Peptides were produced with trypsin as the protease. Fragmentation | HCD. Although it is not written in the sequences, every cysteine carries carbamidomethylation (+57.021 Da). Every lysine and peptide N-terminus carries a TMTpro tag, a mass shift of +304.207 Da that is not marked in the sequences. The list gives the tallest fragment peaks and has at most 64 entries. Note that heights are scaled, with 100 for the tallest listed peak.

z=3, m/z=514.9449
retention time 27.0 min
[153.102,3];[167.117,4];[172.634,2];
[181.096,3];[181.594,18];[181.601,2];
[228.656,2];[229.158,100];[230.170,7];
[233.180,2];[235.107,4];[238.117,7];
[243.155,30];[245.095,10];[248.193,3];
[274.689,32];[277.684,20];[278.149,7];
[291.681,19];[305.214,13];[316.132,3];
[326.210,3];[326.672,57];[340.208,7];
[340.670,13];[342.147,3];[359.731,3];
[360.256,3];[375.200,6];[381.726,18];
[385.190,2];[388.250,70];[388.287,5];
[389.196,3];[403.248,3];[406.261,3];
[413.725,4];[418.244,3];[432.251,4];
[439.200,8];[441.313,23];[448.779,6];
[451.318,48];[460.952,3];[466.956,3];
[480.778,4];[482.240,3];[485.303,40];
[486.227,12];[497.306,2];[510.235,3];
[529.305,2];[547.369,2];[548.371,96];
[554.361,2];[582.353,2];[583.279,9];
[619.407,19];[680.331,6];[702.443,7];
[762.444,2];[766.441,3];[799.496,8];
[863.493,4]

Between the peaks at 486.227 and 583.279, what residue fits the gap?
For a gap of 97.052, the match is proline (P), with residue mass 97.053.

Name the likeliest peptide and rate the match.
T(+79.97)PPPM(+15.99)APK
Assignment confidence: very high
Other possibilities: nothing close

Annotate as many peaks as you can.
- 274.69: y2 2+
- 305.21: cleaved tag
- 316.13: internal PM(+15.99)A
- 342.15: internal PPM(+15.99)
- 432.25: y5 2+
- 439.20: internal PPPM(+15.99)
- 448.78: y6-CH4SO 2+
- 451.32: y1
- 480.78: y6 2+
- 485.30: b2-H3PO4
- 486.23: b1
- 497.31: y7-CH4SO 2+
- 510.24: internal PPPM(+15.99)A
- 529.31: y7 2+
- 548.37: y2
- 582.35: b3-H3PO4
- 583.28: b2
- 619.41: y3
- 680.33: b3
- 702.44: y4-CH4SO
- 766.44: y4
- 799.50: y5-CH4SO
- 863.49: y5

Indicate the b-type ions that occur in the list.
b1, b2 and b3.

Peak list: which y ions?
y1, y2, y3, y4, y5, y6 and y7.

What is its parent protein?
Synaptopodin 2-like protein (Synpo2l, Q8BWB1), residues 702 to 709.